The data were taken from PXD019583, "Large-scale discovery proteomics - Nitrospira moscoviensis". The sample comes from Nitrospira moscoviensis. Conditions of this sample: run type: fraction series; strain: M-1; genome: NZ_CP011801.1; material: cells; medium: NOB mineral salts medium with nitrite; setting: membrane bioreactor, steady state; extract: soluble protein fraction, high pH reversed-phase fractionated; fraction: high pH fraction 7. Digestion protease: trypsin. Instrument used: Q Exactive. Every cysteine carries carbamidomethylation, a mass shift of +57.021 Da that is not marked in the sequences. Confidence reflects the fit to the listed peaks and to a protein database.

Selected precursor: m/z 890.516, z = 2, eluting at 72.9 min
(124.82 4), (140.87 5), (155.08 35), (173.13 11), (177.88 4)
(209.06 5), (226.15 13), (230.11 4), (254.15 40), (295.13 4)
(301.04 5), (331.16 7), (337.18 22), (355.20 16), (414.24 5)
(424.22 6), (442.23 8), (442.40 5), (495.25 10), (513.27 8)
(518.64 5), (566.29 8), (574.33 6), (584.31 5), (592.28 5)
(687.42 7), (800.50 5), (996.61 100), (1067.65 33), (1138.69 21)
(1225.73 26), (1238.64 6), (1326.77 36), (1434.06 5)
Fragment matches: y5+ (574.33), y6+ (687.42), y7+ (800.50), y9+ (996.61), y10+ (1067.65), y11+ (1138.69), y12+ (1225.73), y13+ (1326.77), b4+ (355.20), b4-H2O+ (337.18), a2+ (173.13), int. PG (155.08), int. QT (230.11), int. VPG (254.15), int. TSAA (331.16), int. PGVTS (442.23), int. PGVTSA (513.27)
Best candidate: TVPGVTSAAPVILQTAVR
Est. probability: 99%
Modified residues: none | Elemental formula: C79H138N22O24 | Intensity explained: 79% | Bond coverage: 9 of 17 | Protein match: Putative ABC transporter, permease component (NITMOv2_0969, A0A0K2G8X3) | Protein positions: 83-100 | Organism: Nitrospira moscoviensis